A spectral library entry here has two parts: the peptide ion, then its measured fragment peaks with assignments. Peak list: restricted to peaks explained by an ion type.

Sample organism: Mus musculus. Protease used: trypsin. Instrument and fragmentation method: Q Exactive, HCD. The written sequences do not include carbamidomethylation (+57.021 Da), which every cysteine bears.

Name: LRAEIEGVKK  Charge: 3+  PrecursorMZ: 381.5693
[84.05] 34 imm. E-H2O
[84.08] 58 imm. K-NH3
[86.10] 100 imm. L/I
[102.06] 39 imm. E
[112.09] 4 imm. R-NH3
[129.10] 93 y1-H2O
[130.09] 10 y1-NH3
[147.11] 14 y1
[235.64] 3 b4^2+
[253.17] 9 b2-NH3
[257.20] 4 y2-H2O
[270.19] 6 b2
[271.67] 3 y5-H2O^2+
[275.21] 15 y2
[341.23] 6 b3
[357.19] 2 internal RAE
[414.24] 3 internal EGVK
[431.30] 15 y4
[442.28] 12 a4
[470.27] 55 b4
[583.36] 11 b5
Est. probability: 99%

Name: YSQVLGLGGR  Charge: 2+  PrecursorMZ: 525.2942
[84.05] 27 imm. Q-NH3
[86.10] 100 imm. L/I
[101.07] 35 imm. Q
[112.09] 5 imm. R-NH3
[136.08] 48 imm. Y
[158.09] 7 y1-NH3
[223.11] 5 a2
[228.14] 3 internal GLG
[251.10] 3 b2
[289.16] 5 y3
[459.27] 15 y5
[516.29] 4 parent-H2O^2+
[572.36] 15 y6
[671.42] 9 y7
Est. probability: 99%

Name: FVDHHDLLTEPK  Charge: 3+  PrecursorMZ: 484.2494
[101.11] 5 imm. K
[102.06] 10 imm. E
[110.07] 50 imm. H
[120.08] 100 imm. F
[129.10] 66 y1-H2O
[130.09] 10 y1-NH3
[147.11] 17 y1
[219.15] 20 a2
[225.10] 9 internal DH-CO
[226.16] 7 y2-H2O
[244.17] 42 y2
[247.14] 6 b2
[253.09] 13 internal DH
[355.20] 7 y3-H2O
[376.16] 4 b6^2+
[432.70] 5 b7^2+
[474.26] 4 y4
[505.18] 5 internal DHHD
[602.80] 5 y10^2+
Est. probability: 99%

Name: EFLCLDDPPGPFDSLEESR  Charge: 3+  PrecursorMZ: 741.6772
[175.12] 100 y1
[245.13] 73 y2-NH3
[252.14] 30 internal PPG
[262.15] 38 y2
[277.12] 37 b2
[391.19] 34 y3
[520.24] 29 y4
[633.32] 38 y5
[720.35] 50 y6
[835.38] 74 y7
[1079.51] 30 y9
[1136.53] 74 y10
[1233.58] 62 y11
Est. probability: 90%